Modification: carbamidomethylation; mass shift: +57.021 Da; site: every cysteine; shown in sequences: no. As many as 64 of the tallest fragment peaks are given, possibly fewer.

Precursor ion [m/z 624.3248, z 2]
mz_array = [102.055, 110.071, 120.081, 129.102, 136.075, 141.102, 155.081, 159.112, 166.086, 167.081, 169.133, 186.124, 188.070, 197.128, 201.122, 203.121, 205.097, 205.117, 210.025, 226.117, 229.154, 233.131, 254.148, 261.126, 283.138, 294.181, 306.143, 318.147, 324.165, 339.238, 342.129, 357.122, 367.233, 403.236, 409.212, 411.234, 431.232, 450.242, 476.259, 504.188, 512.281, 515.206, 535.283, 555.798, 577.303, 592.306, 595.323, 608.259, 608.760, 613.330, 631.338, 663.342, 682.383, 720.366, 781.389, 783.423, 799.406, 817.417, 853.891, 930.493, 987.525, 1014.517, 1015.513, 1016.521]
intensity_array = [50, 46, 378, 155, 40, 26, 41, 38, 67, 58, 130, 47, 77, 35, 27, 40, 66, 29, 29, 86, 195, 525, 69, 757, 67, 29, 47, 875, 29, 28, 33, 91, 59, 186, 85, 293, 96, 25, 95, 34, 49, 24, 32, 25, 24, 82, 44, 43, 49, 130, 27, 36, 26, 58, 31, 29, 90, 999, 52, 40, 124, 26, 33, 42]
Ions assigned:
205.097,y1
306.143,y2
535.283,y4
592.306,y5
663.342,y6
720.366,y7
817.417,y8
409.212,y8++
930.493,y9
987.525,y10
261.126,b2
318.147,b3
431.232,b4
799.406,y8-H2O
197.128,b2-CH4SO
254.148,b3-CH4SO
367.233,b4-CH4SO
233.131,a2
403.236,a4
155.081,int PG
186.124,int GK
226.117,int PGA
283.138,int PGAG
411.234,int PGAGK
512.281,int PGAGKT
Leading candidate: M(ox)IGLPGAGKTTW (99%)
Mods: oxidation on M1 | Calculated mass: 1246.6380 Da | Mass error: -2.4 ppm | Matched intensity: 67% | Bond coverage: 9 of 11 | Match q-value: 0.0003 | Protein's organism: Homo sapiens | Observed mass: 1246.635 Da | Cleavage: one end was not made by the enzyme | Order taken from the database: M1-I2, K9-T10

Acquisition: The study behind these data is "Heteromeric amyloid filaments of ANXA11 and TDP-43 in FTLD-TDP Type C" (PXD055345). The specimen is from Homo sapiens. Sample details: material: prefrontal cortex, sarkosyl-insoluble filament extract; clinical group: FTLD-TDP type C; extract: sarkosyl-insoluble, chymotrypsin digest; fraction: 1. Proteins were cut into peptides with chymotrypsin. Instrument used: Q Exactive Plus. Fragmentation used: HCD.